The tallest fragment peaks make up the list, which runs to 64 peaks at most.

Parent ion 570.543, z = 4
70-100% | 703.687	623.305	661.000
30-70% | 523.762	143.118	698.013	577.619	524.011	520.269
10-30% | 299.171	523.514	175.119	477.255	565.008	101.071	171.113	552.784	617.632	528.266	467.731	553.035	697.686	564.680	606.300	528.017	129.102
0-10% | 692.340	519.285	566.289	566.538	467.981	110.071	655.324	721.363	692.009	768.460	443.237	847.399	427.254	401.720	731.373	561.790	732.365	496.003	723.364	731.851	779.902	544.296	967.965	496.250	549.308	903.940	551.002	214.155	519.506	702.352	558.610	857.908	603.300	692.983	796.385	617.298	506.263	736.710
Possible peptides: {"AVQLHGDEGRETVRPDESKR": "99%"}
Chemical formula: C93H155N33O34
Theoretical neutral mass: 2278.1414 Da
Matched intensity: 64%
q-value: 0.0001
Precursor neutral mass: 2278.143 Da
Explained peaks: y1 = 175.119; y4 = 519.285; y6 = 731.373; y9^2 = 544.296; y12^3 = 477.255; y13^2 = 779.902; y13^3 = 520.269; y14^3 = 558.610; y15^3 = 577.619; y16^3 = 623.305; y17^3 = 661.000; y17^4 = 496.003; y18^3 = 703.687; y18^4 = 528.017; y19^3 = 736.710; y19^4 = 552.784; b2 = 171.113; b3 = 299.171; b7 = 721.363; b19^3 = 702.352; a2 = 143.118; parent-NH3^4 = 566.289; immonium Q = 101.071; immonium H = 110.071; y17^4 M+1 = 496.250; y18^4 M+1 = 528.266; y19^4 M+1 = 553.035; parent-NH3^4 M+1 = 566.538

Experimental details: In terms of species, the sample is from Akkermansia muciniphila ATCC BAA-835. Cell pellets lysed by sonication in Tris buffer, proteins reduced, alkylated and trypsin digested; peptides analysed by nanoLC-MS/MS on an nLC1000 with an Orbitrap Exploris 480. Conditions of this sample: strain: MucT (ATCC BAA-835); material: cells; medium: basal medium; treatment: vehicle control; time: 12 h. The sample was digested using trypsin. Peptides were fragmented with HCD and the spectra were recorded on Orbitrap Exploris 480.